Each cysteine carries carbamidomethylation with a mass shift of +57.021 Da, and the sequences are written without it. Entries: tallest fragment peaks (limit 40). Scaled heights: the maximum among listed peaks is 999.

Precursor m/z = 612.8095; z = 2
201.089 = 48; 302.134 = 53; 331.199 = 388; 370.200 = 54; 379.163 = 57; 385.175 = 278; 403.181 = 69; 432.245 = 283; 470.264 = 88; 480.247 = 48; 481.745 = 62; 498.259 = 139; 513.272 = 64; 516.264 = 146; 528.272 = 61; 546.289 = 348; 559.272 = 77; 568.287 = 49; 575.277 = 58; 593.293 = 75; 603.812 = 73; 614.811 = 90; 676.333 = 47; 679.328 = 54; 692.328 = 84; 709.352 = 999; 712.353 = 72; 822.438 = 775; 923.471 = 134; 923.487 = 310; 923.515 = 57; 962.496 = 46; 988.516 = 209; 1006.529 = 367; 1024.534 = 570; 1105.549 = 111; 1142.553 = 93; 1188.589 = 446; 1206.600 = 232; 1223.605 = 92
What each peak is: y6 709.352 | y7 822.438 | y9 1024.534 | y3 331.199 | y9-18 1006.529 | y5 546.289 | y8 923.487 | y4 432.245 | b4-18 385.175 | b5 516.264 | b5-18 498.259 | y6-17 692.328 | precursor-18^2+ 603.812 | b4 403.181 | y5-18 528.272 | YNT internal 379.163 | b6 679.328 | b3 302.134 | y10-18^2+ 568.287 | b2 201.089
Best candidate: AETTLYNTPSK
Estimated confidence: 99%
Formula: C53H85N13O20
Calculated mass: 1223.6034 Da
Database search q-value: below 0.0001
Taxon: Brucella abortus
Measured neutral mass: 1223.604 Da

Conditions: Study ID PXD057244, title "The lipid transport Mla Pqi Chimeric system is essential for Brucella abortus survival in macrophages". The sample is from Brucella abortus. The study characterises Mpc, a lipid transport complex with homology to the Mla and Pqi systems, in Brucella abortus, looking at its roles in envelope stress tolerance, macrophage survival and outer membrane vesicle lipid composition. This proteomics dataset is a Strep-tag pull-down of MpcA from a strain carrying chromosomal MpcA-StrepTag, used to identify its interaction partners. Experimental condition: material: cell lysate; extract: Strep-tag affinity pull-down of MpcA (MagStrep XT beads). The proteins were cleaved with trypsin. Measured on timsTOF Pro.